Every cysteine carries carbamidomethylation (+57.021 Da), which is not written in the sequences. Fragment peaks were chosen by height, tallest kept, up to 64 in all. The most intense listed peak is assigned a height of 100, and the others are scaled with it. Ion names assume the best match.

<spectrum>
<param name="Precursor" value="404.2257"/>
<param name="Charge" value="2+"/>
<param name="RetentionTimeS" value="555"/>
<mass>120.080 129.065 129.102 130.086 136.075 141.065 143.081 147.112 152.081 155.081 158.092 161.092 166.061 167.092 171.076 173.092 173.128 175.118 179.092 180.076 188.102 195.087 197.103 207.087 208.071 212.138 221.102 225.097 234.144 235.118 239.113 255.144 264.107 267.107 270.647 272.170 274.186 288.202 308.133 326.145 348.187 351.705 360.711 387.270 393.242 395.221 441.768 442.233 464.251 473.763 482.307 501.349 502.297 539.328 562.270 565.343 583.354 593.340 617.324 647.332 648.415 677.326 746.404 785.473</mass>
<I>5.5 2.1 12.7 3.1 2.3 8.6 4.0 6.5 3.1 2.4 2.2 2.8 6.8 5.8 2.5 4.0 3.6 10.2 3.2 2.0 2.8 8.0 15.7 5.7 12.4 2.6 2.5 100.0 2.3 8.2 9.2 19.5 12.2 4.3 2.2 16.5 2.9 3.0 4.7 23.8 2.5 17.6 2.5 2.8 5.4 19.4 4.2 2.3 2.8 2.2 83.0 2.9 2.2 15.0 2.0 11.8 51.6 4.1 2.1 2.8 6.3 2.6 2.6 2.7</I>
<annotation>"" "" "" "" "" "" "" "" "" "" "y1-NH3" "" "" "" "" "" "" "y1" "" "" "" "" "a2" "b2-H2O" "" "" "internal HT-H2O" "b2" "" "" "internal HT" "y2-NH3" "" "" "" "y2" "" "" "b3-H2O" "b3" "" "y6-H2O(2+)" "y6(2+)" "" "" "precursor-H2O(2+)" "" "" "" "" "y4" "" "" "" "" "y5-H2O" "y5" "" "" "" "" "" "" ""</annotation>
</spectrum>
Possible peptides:
* SHTPIPR: high
Chemical formula: C35H58N12O10
Monoisotopic mass: 806.4399 Da
Precursor error: -3.8 ppm
Explained intensity: 65%
Protein: Myozenin-3 (Myoz3, Q8R4E4)
Protein's organism: Mus musculus
Precursor neutral mass: 806.437 Da
Residues whose order the peaks leave open: P4-I5

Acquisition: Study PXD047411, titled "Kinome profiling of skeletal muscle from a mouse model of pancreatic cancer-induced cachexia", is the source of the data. Origin (species): Mus musculus. The study examines how pancreatic cancer-induced cachexia changes the active kinome of skeletal muscle. Mice received orthotopic pancreatic cancer cells or a sham surgery. Quadriceps muscle was collected when tumour-bearing mice showed cachexia and was profiled by kinase inhibitor bead enrichment and LC-MS/MS. Experimental condition: strain: C57BL/6J; material: quadriceps muscle; extract: multiplexed kinase inhibitor bead enrichment. Peptides were produced with trypsin as the protease. Tandem mass spectra were obtained on Q Exactive HF by means of HCD fragmentation.